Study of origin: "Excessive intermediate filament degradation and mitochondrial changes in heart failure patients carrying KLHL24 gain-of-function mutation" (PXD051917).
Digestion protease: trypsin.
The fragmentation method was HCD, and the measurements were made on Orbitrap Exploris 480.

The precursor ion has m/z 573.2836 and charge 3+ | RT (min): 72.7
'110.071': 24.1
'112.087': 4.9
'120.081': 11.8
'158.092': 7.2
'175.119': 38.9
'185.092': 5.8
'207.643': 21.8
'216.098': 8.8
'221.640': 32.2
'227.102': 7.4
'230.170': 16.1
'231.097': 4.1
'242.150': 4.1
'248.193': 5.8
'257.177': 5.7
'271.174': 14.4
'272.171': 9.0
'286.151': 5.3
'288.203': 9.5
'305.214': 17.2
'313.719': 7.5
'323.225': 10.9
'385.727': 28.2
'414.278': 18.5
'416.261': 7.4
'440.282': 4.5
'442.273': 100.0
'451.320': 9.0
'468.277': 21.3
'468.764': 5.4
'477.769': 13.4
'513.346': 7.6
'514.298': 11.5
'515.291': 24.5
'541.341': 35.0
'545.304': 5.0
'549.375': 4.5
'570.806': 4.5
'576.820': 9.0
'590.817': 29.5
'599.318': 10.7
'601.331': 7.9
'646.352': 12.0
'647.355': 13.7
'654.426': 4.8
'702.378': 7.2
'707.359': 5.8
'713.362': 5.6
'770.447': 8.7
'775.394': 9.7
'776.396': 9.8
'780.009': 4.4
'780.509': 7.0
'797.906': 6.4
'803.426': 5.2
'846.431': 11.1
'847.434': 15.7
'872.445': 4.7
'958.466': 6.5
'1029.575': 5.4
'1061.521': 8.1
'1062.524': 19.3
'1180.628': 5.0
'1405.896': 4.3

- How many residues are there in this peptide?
  Length: 12 residues.

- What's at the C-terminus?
  Arginine (R).

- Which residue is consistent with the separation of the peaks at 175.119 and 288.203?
  The step is 113.084; leucine or isoleucine (L/I) has residue mass 113.084 and matches it.

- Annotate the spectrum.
  y1 (175.119), y2 (288.203), y4 (514.298), y5 (601.331), y6 (702.378), y7 (803.426), b1 (468.277), b2 (599.318), b3 (713.362), y1-NH3 (158.092), y2-NH3 (271.174), a1 (440.282), imm R-NH3 (112.087), cleaved tag (305.214)

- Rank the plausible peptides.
  1) [TMTpro]-YMNSDTTSPELR	99%
Probable co-eluting peptide: [TMTpro]-HVISQAETELQR, 3+, precursor 572.32. Ions: y3 (416.261), b2 (541.341), y4 (545.304), y5 (646.352), b3 (654.426), y6 (775.394), y7 (846.431), y9 (1061.521)